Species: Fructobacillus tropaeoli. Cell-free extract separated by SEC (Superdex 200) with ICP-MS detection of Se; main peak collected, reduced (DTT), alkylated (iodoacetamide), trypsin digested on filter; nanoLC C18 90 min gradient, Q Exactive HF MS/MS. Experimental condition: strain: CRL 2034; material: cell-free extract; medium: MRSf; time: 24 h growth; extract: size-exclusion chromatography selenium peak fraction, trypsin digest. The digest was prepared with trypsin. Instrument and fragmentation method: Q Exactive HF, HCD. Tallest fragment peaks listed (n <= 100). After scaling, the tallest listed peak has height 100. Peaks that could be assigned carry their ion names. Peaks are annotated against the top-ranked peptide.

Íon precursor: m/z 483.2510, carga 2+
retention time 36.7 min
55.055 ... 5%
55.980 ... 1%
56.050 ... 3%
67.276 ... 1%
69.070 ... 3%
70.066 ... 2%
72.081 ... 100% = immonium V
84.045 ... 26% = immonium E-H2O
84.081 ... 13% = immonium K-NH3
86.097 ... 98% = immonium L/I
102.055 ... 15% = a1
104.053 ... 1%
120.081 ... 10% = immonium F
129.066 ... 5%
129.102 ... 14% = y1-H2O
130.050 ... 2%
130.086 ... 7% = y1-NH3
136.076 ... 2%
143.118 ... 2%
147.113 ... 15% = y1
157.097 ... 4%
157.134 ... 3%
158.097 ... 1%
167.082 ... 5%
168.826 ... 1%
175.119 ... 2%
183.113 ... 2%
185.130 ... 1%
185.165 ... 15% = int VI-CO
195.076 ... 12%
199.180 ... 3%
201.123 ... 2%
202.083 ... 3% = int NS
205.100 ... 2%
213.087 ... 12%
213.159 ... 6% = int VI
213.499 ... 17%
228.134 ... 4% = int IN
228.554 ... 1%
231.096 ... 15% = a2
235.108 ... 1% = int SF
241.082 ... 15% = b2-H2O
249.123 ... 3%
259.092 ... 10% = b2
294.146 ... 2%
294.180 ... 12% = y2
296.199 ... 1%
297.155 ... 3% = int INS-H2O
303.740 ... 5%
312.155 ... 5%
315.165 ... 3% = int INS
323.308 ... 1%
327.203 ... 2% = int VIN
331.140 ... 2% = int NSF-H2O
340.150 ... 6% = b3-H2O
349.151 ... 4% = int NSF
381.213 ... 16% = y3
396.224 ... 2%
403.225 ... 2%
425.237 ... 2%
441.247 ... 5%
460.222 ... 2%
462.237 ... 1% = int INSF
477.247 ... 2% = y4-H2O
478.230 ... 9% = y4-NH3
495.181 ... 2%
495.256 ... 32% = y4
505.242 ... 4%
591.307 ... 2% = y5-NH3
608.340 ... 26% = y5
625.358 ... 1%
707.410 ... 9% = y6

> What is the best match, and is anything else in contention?
EEVINSFK
Reliability: 99%
Alternative assignments: -

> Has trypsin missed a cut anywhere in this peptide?
It has none.

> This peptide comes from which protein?
3-oxoacyl-ACP reductase (FTRO_0041190, A0A3F3H9A4), residues 42 to 49.

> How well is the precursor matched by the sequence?
The theoretical m/z is 483.2506, which gives an error of +0.9 ppm.

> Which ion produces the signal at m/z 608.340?
The identity of the m/z 608.340 peak is y5: the last 5 residues (INSFK), charge 1+.